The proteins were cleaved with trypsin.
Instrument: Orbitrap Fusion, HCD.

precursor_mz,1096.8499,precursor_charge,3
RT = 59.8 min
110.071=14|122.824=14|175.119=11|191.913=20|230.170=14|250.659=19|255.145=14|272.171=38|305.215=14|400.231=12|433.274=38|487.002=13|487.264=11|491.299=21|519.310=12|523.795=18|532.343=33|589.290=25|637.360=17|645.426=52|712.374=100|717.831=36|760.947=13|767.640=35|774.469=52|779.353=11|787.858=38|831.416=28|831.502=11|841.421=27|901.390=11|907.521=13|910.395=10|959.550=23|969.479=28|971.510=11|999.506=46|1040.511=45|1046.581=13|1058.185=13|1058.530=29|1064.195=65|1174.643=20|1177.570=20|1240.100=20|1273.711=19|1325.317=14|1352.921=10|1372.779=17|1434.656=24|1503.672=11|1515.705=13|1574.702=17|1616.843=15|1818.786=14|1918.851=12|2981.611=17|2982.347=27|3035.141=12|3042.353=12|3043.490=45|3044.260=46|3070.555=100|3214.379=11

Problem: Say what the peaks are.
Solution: immonium H 110.071 | y1 175.119 | y2-NH3 255.145 | y2 272.171 | tag ion 305.215 | y3 400.231 | b1 433.274 | y4 487.264 | b2 532.343 | y10++ 589.290 | b3 645.426 | y6 712.374 | y12++ 717.831 | b4 774.469 | y14-H3PO4++ 787.858 | y7 841.421 | b6 959.550 | y8 969.479 | y9 1040.511 | b7 1046.581 | parent-H3PO4+++ 1064.195 | b8 1174.643 | y10 1177.570 | b20-H3PO4++ 1240.100 | b9 1273.711 | b10 1372.779 | y12 1434.656 | y13-H3PO4 1503.672 | y14-H3PO4 1574.702 | b12 1616.843 | y16-H3PO4 1818.786

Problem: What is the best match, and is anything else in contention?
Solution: [+304.2071]-QVLEGQSQVVEDAS[+79.9663]PC[+57.0215]HAQEPQSQPR, very strong

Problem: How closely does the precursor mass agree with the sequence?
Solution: With a calculated m/z of 1096.8474, the error comes to +2.3 ppm.

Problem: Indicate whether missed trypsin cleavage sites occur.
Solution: No site was missed.

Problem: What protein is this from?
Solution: 1-aminocyclopropane-1-carboxylate synthase-like protein 1 (Accs, A2AIG8), residues 477 to 502.